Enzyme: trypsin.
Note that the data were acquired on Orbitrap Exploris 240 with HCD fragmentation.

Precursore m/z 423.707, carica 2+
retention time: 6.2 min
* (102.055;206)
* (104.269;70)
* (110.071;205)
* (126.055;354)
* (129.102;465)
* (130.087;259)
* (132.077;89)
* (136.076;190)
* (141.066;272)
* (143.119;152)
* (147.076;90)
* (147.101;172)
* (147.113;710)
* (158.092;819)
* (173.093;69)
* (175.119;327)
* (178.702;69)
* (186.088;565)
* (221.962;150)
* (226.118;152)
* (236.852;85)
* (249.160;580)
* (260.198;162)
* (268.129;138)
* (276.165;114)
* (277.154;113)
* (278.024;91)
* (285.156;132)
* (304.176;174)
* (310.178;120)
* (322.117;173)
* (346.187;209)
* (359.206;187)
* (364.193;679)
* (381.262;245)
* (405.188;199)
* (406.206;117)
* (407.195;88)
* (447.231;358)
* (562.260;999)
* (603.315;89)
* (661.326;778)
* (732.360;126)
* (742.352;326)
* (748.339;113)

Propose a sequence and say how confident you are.
NAVDNASR
ID confidence: firm, 99%

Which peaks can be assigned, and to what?
m/z 175.119: y1
m/z 447.231: y4
m/z 562.260: y5
m/z 661.326: y6
m/z 732.360: y7
m/z 186.088: b2
m/z 285.156: b3
m/z 268.129: b3-NH3
m/z 158.092: a2

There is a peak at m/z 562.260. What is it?
m/z: 562.260 | Ion: y5 | Description: the last 5 residues (DNASR), charge 1+

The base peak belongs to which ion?
m/z 562.260 is due to y5, that is, the last 5 residues (DNASR), charge 1+.